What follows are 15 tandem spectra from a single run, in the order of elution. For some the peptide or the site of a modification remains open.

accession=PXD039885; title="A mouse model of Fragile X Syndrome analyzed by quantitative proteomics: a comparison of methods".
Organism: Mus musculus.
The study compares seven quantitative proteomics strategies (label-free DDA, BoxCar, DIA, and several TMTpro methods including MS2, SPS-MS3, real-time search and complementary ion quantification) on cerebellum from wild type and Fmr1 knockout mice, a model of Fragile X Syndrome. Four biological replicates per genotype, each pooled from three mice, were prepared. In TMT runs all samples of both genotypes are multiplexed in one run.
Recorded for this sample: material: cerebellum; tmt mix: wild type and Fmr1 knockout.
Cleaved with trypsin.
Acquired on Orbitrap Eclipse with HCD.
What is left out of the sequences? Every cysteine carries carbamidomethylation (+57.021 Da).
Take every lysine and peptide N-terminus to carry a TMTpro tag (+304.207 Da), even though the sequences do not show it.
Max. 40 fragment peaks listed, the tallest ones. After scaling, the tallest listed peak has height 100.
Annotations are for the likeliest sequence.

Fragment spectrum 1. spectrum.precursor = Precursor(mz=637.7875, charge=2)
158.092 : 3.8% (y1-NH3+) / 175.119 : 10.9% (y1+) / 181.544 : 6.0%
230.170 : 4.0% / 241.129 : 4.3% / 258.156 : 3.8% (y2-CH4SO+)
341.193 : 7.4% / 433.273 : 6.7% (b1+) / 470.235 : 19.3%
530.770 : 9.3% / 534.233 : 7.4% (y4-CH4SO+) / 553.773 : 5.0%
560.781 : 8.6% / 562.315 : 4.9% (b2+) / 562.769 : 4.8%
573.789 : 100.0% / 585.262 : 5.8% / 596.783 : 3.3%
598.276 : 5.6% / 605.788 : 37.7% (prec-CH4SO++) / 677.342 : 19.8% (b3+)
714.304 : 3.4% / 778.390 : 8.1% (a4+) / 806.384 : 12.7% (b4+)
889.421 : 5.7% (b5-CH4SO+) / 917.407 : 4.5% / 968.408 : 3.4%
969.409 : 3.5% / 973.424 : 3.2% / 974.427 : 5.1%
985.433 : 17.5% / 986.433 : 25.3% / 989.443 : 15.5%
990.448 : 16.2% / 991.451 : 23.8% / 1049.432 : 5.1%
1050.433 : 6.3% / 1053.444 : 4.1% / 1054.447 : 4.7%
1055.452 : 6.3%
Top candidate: QEDEM(ox)M(ox)R 0.90
Modified residues: oxidation on M5 and oxidation on M6 | Cleavages seen: 5 of 6 | Source protein: Actin-related protein 2/3 complex subunit 3 (Arpc3, Q9JM76) | Protein positions: 124-130

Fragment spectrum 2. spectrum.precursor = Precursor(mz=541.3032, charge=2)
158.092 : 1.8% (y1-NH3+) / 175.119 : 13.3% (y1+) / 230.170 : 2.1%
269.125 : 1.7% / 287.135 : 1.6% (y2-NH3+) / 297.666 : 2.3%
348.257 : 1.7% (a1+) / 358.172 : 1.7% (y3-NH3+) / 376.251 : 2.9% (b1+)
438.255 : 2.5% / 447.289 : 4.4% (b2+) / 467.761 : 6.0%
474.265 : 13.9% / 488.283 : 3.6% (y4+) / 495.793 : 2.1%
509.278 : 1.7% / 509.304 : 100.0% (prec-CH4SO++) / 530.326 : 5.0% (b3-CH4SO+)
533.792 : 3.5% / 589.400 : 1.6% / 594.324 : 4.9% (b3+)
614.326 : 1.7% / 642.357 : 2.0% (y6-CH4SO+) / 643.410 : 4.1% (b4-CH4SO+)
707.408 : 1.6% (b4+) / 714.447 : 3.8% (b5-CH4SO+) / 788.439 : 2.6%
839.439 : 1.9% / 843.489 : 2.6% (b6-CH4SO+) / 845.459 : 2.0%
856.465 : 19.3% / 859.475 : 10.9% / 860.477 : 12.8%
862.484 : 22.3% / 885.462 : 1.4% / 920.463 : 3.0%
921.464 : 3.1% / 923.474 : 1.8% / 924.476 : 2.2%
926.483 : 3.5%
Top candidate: AAM(ox)LAER 0.90
Modified residues: oxidation on M3 | Cleavages seen: 5 of 6 | Source protein: Dynamin-3 (Dnm3, Q8BZ98) | Protein positions: 250-256

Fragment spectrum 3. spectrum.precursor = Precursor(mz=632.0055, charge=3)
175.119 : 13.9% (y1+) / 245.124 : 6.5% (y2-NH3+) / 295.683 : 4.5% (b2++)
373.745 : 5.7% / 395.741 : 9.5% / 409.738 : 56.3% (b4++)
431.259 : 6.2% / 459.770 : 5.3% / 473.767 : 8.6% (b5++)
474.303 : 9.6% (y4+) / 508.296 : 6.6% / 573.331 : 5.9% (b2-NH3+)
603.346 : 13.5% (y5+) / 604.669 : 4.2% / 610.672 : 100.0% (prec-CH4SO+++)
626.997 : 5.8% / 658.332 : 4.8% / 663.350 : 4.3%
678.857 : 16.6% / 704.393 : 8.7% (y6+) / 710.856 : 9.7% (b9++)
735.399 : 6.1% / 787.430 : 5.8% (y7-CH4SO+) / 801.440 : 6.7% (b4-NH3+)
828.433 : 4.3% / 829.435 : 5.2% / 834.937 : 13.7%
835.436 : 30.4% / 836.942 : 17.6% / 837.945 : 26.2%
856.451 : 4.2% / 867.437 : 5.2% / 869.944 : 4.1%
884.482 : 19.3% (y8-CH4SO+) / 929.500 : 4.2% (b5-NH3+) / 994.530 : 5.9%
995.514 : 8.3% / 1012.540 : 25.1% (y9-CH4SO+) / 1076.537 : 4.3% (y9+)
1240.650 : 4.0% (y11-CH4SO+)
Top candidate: ERLDQPM(ox)TEIVSR 0.99
Modified residues: oxidation on M7 | Cleavages seen: 7 of 12 | Source protein: Ubiquitin-like modifier-activating enzyme 1 (Uba1, Q02053) | Protein positions: 1009-1021

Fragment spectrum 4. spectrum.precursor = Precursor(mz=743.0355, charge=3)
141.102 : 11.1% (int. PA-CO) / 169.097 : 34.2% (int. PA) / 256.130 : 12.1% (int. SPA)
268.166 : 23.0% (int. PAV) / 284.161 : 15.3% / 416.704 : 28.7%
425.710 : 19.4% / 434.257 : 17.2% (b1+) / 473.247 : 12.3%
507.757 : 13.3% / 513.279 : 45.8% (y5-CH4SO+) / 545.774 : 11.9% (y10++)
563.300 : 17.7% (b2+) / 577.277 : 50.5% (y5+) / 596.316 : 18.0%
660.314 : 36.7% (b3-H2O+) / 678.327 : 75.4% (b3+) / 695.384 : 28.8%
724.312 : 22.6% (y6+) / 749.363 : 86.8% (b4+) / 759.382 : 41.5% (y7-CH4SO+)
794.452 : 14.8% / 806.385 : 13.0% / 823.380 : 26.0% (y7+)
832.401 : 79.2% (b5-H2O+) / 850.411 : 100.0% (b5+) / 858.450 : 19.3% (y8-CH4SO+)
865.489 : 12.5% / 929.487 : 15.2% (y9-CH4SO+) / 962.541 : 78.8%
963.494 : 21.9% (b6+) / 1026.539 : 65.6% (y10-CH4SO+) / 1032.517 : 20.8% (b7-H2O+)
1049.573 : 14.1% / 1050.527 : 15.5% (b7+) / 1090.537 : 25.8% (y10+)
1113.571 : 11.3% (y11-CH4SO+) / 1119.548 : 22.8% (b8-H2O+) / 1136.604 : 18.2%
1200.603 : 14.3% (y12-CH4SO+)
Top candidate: EEDATLSSPAVVM(ox)PTM(ox)GR 0.99
Modified residues: oxidation on M13 and oxidation on M16 | Cleavages seen: 11 of 17 | Source protein: Methylmalonate-semialdehyde/malonate-semialdehyde dehydrogenase [acylating], mitochondrial (Aldh6a1, Q9EQ20) | Protein positions: 518-535

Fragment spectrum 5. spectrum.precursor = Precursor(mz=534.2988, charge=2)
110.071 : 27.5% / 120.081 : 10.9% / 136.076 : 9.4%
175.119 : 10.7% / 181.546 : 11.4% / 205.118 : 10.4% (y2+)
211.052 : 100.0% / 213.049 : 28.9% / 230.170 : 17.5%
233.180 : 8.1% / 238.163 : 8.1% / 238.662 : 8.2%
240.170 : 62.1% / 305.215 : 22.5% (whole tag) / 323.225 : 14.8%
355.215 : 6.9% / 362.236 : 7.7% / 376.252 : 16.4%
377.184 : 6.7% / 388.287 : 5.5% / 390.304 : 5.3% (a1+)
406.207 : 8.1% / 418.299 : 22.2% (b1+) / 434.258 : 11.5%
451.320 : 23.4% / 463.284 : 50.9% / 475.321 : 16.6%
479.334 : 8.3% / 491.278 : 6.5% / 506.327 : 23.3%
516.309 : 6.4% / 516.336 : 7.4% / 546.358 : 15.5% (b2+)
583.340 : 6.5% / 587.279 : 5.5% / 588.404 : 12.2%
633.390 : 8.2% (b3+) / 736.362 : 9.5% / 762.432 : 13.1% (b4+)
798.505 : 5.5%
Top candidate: LQSETSV 0.90
Modified residues: only the fixed ones | Cleavages seen: 5 of 6

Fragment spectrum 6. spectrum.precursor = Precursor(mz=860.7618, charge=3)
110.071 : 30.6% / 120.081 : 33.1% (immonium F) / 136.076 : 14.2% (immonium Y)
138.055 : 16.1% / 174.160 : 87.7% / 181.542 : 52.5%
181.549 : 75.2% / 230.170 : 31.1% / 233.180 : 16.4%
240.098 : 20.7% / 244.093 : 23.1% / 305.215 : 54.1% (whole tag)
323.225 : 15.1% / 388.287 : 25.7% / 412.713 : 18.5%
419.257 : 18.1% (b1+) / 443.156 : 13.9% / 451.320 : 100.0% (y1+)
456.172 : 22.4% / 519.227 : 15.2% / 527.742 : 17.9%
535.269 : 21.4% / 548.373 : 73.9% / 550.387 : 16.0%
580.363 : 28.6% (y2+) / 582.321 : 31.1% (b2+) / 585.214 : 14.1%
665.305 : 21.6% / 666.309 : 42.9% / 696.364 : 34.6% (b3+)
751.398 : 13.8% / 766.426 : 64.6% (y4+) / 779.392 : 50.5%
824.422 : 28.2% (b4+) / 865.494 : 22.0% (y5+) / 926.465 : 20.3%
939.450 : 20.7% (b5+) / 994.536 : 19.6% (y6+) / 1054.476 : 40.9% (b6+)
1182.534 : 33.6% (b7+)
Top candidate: NYNQDDQFSAVEVGEEK 0.99
Modified residues: only the fixed ones | Cleavages seen: 12 of 16 | Source protein: Zinc finger FYVE domain-containing protein (Zfyve9, A2A8R0) | Protein positions: 118-134

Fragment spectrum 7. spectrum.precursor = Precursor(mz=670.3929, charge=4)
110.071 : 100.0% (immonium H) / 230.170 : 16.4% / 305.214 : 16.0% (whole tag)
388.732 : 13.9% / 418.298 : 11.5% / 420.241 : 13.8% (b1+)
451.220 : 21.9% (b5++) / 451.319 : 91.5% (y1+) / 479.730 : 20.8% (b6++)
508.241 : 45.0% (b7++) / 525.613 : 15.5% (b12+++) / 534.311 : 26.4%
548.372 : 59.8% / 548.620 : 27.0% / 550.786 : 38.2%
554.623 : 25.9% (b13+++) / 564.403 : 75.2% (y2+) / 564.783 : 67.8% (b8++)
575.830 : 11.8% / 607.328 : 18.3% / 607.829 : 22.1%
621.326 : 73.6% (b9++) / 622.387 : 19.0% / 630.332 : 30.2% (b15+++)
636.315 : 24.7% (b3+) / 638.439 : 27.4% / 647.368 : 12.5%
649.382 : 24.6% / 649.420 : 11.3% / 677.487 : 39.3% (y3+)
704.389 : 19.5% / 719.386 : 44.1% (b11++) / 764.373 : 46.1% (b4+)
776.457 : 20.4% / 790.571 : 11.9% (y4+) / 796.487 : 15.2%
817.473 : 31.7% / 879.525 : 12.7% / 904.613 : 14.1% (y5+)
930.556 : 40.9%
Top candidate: DSEQHGGLIPVHSLNLLLK 0.99
Modified residues: only the fixed ones | Cleavages seen: 16 of 18 | Source protein: Intermembrane lipid transfer protein VPS13A (Vps13a, Q5H8C4) | Protein positions: 2783-2801
Further peaks fit a co-eluting peptide: GAVDGILHM(ox)FTPK, 3+, precursor 670.72. Ions: 548.37 y2+, 647.37 b4+, 649.42 y3+, 704.39 b5+, 796.49 y4+, 817.47 b6+, 930.56 b7+

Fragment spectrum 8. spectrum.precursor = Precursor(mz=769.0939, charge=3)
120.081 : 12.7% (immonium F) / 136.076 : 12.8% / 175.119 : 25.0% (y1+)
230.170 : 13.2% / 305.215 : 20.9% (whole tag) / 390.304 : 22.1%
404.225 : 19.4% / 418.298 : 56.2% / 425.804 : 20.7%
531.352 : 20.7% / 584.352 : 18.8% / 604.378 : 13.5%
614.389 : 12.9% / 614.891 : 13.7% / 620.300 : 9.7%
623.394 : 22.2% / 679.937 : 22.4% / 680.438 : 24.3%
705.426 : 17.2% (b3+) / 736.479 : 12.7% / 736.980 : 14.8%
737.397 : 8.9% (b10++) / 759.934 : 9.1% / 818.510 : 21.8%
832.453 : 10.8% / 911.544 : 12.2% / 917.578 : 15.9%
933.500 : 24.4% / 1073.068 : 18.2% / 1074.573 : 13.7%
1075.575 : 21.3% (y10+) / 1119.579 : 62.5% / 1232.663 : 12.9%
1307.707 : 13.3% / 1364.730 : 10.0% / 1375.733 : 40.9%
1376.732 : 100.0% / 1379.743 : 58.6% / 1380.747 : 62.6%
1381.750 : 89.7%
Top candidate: FPRPMSPLQDVSTIIGSR 0.60
Further peaks fit a co-eluting peptide: LWTLVSEQTR, 2+, precursor 768.94. Ions: 404.23 y3+, 604.38 b2+, 620.30 y5+, 818.51 b4+, 832.45 y7+, 917.58 b5+, 933.50 y8+, 1119.58 y9+

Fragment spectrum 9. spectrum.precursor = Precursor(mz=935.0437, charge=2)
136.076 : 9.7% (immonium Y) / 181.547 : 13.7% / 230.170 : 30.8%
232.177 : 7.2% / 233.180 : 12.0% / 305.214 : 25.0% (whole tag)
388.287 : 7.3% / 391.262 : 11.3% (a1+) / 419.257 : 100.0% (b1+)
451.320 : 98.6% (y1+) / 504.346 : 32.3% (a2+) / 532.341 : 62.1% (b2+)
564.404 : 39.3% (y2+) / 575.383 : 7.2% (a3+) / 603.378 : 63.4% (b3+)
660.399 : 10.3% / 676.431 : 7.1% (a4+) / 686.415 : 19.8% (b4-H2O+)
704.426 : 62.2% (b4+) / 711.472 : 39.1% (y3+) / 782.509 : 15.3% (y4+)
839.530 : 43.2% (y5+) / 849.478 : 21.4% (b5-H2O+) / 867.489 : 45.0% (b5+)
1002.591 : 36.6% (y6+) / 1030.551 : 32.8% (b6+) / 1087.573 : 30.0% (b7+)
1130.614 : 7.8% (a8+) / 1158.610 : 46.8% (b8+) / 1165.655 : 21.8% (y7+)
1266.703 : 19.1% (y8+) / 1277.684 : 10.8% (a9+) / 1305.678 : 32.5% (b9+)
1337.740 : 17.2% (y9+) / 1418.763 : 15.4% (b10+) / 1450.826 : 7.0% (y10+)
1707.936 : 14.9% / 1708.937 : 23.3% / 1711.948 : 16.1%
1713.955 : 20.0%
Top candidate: NIATYYGAFIK 0.99
Modified residues: only the fixed ones | Cleavages seen: 10 of 10

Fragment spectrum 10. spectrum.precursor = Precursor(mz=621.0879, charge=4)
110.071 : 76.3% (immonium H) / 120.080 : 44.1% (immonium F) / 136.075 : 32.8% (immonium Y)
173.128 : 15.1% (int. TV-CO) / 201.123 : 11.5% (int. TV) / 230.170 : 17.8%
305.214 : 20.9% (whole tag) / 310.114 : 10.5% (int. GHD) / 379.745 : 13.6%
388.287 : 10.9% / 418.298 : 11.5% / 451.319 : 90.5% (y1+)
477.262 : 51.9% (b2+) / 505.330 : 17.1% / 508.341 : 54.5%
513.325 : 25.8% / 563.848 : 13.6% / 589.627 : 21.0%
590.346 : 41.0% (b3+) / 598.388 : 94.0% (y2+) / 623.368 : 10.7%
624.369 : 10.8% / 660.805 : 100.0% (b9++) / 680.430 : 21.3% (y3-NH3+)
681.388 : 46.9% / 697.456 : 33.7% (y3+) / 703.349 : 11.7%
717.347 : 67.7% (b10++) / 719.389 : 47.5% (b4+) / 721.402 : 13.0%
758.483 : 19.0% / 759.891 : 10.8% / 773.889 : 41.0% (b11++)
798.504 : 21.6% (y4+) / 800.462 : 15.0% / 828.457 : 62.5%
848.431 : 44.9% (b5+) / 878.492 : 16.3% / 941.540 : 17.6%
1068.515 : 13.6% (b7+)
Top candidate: GDLEEYGHDLLHTVFK 0.99
Modified residues: only the fixed ones | Cleavages seen: 12 of 15 | Source protein: Nicotinamide phosphoribosyltransferase (Nampt, Q99KQ4) | Protein positions: 448-463

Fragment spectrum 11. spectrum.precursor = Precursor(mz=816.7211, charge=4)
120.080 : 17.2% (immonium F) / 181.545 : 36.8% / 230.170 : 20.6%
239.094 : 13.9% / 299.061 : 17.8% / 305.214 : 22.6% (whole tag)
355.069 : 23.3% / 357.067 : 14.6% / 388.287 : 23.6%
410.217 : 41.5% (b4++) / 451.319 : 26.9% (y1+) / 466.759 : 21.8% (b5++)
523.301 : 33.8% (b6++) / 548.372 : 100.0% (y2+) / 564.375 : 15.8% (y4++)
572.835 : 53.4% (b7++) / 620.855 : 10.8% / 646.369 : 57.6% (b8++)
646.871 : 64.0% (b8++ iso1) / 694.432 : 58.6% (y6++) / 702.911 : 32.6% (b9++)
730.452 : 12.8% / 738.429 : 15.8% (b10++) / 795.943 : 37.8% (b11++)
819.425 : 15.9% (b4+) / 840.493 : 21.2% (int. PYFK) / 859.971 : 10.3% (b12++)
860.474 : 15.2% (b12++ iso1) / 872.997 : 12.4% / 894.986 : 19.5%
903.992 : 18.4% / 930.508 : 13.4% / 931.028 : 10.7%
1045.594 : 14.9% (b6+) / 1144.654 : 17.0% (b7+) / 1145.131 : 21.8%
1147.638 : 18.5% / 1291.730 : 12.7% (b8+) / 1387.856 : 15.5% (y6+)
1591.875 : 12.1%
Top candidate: ERNDLIVFLADQSAPYFKPK 0.99
Modified residues: only the fixed ones | Cleavages seen: 13 of 19 | Source protein: T-cell immunomodulatory protein (Itfg1, Q99KW9) | Protein positions: 68-87

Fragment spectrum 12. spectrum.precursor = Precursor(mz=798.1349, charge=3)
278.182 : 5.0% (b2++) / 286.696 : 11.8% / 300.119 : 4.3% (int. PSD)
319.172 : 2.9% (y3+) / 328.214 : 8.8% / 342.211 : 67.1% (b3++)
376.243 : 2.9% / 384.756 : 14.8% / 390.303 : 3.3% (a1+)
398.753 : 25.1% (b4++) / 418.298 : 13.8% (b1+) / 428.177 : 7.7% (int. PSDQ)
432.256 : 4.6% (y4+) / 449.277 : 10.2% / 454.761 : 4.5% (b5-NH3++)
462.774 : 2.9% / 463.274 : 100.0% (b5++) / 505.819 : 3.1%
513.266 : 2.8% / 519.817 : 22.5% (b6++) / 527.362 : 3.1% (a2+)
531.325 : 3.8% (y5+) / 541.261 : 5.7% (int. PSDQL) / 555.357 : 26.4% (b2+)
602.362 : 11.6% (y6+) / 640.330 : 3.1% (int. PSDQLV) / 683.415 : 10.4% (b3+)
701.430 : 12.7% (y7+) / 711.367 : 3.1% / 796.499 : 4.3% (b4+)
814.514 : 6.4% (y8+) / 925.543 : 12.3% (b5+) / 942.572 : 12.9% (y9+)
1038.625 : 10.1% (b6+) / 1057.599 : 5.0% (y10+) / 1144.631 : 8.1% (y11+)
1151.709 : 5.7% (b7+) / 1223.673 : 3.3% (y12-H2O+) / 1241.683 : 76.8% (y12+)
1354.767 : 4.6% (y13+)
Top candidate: IHQIELIPSDQLVAVISGR 0.99
Modified residues: only the fixed ones | Cleavages seen: 16 of 18 | Source protein: Serine/threonine-protein kinase MRCK alpha (Cdc42bpa, Q3UU96) | Protein positions: 1255-1273

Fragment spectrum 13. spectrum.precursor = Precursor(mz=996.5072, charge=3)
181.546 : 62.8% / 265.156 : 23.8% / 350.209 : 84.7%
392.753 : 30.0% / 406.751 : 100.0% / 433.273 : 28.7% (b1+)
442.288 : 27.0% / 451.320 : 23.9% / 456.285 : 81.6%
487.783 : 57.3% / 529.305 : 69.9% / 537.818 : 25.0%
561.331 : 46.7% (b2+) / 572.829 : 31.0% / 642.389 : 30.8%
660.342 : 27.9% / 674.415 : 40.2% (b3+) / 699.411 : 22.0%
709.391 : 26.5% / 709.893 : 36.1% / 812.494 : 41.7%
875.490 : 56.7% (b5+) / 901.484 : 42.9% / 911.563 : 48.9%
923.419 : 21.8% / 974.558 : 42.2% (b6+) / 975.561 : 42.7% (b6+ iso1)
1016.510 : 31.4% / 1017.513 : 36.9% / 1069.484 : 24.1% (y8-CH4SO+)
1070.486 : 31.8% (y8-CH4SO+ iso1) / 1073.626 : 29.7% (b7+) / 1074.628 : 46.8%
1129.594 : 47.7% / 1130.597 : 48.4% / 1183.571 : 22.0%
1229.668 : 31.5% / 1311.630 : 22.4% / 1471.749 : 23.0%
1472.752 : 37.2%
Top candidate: QQISNVVNQANLQLFWNM(ox)YNSR 0.90
Modified residues: oxidation on M18 | Cleavages seen: 6 of 21 | Source protein: Protein NDRG4 (Ndrg4, Q8BTG7) | Protein positions: 187-208
Further peaks fit a co-eluting peptide: SHIGLVYSQQVNEVLDQLNSLNGR, 3+, precursor 996.54. Ions: 529.31 b2+, 642.39 b3+, 660.34 y6+, 699.41 b4+, 812.49 b5+, 901.48 y8+, 911.56 b6+, 1016.51 y9+, 1074.63 b7+, 1129.59 y10+, 1471.75 y13+

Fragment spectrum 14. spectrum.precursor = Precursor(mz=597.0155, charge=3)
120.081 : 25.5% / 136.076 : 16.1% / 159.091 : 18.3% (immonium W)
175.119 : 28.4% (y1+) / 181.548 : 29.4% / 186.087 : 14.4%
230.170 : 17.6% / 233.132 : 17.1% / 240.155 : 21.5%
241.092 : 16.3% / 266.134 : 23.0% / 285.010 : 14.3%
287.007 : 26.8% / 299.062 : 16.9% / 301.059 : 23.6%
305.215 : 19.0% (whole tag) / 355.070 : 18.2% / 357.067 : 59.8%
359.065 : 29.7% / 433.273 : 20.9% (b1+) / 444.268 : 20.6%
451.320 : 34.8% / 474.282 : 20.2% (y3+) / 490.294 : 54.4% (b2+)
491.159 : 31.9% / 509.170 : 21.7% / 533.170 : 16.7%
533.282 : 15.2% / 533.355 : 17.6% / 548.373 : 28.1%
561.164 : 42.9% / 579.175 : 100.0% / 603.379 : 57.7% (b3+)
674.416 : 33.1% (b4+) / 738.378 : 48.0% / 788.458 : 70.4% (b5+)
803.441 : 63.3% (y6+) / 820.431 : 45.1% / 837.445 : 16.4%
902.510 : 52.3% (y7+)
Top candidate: QGLANVVSLEWLR 0.99
Modified residues: only the fixed ones | Cleavages seen: 9 of 12 | Source protein: Ubiquitin-protein ligase E3C (Ube3c, Q80U95) | Protein positions: 941-953

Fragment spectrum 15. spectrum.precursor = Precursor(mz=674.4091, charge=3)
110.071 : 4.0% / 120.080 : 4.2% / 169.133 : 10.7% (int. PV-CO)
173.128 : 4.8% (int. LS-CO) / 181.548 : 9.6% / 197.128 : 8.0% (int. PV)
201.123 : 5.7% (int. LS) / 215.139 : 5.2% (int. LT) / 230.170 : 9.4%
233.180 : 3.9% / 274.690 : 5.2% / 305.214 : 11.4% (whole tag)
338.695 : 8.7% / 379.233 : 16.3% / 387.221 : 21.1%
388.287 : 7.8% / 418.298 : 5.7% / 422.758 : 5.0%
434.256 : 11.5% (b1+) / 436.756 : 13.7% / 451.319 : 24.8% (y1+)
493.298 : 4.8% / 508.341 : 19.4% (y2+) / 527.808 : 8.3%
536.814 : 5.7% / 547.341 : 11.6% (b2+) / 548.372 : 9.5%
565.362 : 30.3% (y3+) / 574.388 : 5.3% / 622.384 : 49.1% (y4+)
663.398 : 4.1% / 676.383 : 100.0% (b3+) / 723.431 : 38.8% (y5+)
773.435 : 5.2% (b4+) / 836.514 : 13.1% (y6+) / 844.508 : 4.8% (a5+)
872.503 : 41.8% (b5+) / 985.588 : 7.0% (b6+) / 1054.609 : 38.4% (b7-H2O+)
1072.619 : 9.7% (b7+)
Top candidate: EIEPVLSILTGGGK 0.99
Modified residues: only the fixed ones | Cleavages seen: 13 of 13 | Source protein: Nitric oxide synthase 1 (Nos1, Q9Z0J4) | Protein positions: 203-216